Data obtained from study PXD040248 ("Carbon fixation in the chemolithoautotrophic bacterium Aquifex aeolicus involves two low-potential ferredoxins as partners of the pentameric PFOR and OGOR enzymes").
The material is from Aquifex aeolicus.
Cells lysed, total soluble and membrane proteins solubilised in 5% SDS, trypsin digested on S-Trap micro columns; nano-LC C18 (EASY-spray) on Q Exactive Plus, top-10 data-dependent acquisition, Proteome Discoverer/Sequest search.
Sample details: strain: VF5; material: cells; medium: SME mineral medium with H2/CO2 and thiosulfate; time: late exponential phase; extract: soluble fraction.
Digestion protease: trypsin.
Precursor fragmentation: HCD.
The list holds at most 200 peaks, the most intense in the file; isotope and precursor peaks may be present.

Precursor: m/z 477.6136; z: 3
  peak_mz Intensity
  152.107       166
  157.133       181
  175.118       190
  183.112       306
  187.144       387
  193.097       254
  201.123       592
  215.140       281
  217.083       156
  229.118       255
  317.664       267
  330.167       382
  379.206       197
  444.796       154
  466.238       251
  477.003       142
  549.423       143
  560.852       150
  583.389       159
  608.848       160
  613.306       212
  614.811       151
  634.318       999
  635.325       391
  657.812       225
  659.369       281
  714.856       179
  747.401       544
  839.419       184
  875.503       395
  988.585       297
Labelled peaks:
634.318	y6
317.664	y6^2+
747.401	y7
875.503	y8
988.585	y9
608.848	y11^2+
659.369	y12^2+
215.140	b2
330.167	b3
187.144	a2
201.123	int(DI-28)
217.083	int(TD)
229.118	int(DI)
635.325	y6 iso1
Peptide: LTDILKLPGFGEK [99%]
Mods: none
Calculated monoisotopic mass: 1429.8181 Da
Precursor error: +0.6 ppm
Intensity explained: 62%
Backbone bonds with an ion: 7 of 12
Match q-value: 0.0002
From protein: DNA ligase (ligA, O66880)
Location: 508-520
Organism: Aquifex aeolicus
Order not shown by the fragments: P8-K13